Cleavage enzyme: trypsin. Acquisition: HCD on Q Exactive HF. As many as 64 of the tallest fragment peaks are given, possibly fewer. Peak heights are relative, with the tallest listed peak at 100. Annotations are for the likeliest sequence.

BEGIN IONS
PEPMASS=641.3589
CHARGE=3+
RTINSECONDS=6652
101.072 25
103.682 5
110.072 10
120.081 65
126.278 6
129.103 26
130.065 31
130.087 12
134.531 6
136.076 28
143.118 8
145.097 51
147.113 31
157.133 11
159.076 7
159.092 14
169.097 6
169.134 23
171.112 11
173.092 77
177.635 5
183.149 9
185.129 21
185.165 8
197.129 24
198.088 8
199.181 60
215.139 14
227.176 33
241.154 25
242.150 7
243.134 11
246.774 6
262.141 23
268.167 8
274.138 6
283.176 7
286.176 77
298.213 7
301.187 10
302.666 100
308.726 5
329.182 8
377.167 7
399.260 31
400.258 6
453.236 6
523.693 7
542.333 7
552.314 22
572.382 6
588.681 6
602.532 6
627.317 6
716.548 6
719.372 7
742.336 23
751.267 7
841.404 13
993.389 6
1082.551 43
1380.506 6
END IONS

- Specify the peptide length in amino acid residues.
  A total of 19 residues.

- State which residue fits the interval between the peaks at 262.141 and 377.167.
  Gap of 115.026 observed, consistent with residue mass 115.027 for aspartate (D).

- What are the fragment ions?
    147.113 y1
  262.141 y2
  377.167 y3
  627.317 y5
  742.336 y6
  841.404 y7
  1082.551 y10
  173.092 b2
  286.176 b3
  399.260 b4
  129.103 y1-H2O
  130.087 y1-NH3
  268.167 b3-H2O
  145.097 a2
  242.150 LGA internal
  298.213 AII internal
  329.182 LGTG internal
  110.072 H immonium

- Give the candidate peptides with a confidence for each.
  TAIILGTGLGALVDHIDDK
Certainty: very strong

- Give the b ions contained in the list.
  b2, b3 and b4.

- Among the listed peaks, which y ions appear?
  y1, y2, y3, y5, y6, y7 and y10.